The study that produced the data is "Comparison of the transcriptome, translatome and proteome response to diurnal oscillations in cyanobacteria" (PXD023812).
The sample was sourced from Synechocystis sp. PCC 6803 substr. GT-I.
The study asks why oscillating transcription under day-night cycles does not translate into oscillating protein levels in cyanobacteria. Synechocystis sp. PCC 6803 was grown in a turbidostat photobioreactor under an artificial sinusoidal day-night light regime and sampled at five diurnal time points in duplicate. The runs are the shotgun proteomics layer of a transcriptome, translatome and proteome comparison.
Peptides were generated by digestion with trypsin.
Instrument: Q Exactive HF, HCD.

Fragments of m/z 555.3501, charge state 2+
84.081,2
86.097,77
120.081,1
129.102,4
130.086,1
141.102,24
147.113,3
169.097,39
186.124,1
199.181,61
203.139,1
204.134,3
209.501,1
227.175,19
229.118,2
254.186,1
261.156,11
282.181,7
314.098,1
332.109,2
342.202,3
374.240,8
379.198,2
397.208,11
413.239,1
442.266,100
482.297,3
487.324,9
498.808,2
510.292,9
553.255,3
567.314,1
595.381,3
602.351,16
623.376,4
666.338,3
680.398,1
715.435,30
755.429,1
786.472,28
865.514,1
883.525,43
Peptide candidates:
1) ILPAIDLLGGK	0.99
Mods: none
Chemical formula: C52H92N12O14
Theoretical neutral mass: 1108.6856 Da
Explained intensity: 96%
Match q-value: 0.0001
From protein: 1-(5-phosphoribosyl)-5-[(5-phosphoribosylamino)methylideneamino] imidazole-4-carboxamide isomerase (hisA, P74561)
Organism: Synechocystis sp.
Order not fixed by the main ion series: none
Assigned peaks: 84.081 (imm K-NH3), 86.097 (imm L/I), 129.102 (y1-H2O), 130.086 (y1-NH3), 141.102 (internal-PA-CO), 147.113 (y1), 169.097 (internal-PA), 186.124 (y2-H2O), 199.181 (a2), 204.134 (y2), 227.175 (b2), 229.118 (internal-ID), 261.156 (y3), 282.181 (internal-LPA), 342.202 (internal-IDL), 374.240 (y4), 397.208 (internal-PAID), 413.239 (internal-AIDL), 442.266 (y9(2+)), 487.324 (y5), 498.808 (y10(2+)), 510.292 (internal-PAIDL), 595.381 (a6), 602.351 (y6), 623.376 (b6), 715.435 (y7), 786.472 (y8), 865.514 (y9-H2O), 883.525 (y9)